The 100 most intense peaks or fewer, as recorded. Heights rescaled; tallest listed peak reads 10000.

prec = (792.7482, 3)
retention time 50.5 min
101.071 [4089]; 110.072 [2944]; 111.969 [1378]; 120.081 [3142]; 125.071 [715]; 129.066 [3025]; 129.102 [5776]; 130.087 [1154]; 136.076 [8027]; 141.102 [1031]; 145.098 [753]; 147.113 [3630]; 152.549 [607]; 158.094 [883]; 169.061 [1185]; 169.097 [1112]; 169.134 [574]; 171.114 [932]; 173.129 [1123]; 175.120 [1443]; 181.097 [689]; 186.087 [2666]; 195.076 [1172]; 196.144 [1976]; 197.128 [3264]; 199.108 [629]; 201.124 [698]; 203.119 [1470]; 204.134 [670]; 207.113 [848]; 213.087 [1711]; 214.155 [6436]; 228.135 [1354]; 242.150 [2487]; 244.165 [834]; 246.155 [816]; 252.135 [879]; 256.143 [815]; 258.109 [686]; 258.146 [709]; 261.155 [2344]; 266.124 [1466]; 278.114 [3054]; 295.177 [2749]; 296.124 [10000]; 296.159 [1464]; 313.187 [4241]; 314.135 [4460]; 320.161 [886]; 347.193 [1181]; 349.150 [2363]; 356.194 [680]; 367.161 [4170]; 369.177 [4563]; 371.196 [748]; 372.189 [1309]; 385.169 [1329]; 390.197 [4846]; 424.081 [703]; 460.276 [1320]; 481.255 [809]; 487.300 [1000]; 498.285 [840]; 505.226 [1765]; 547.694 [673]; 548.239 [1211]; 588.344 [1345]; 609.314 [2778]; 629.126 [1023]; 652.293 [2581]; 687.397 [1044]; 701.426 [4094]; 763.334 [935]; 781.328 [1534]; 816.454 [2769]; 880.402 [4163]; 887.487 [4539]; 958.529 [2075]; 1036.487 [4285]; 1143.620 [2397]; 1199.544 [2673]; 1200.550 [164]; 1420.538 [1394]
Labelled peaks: 101.071 immonium Q, 110.072 immonium H, 158.094 y1-NH3, 175.120 y1, 203.119 a2, 246.155 y2, 296.159 b5-H2O(2+), 481.255 b4, 487.300 y4, 588.344 y5, 609.314 b5, 701.426 y6, 816.454 y7, 887.487 y8, 958.529 y9, 1143.620 y11
Best candidate: VMIHQPWGGVQGQAADITIQAR (99%)
Modifications: none
Share of listed intensity explained: 20%
Observed mass: 2375.223 Da
Probable co-eluting peptide: DPTAYGVVEFDEGGK, charge 2, m/z 792.37; its peaks: 147.113 y1, 204.134 y2, 213.087 b2, 261.155 y3, 314.135 b3, 385.169 b4, 390.197 y4, 505.226 y5, 652.293 y6, 781.328 y7, 880.402 y8, 1036.487 y10

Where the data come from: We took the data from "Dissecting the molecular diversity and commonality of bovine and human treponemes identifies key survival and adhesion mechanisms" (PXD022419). Experimental condition: organism: Treponema pedis; material: cell pellet. Protease used: trypsin. Acquisition was done on Q Exactive.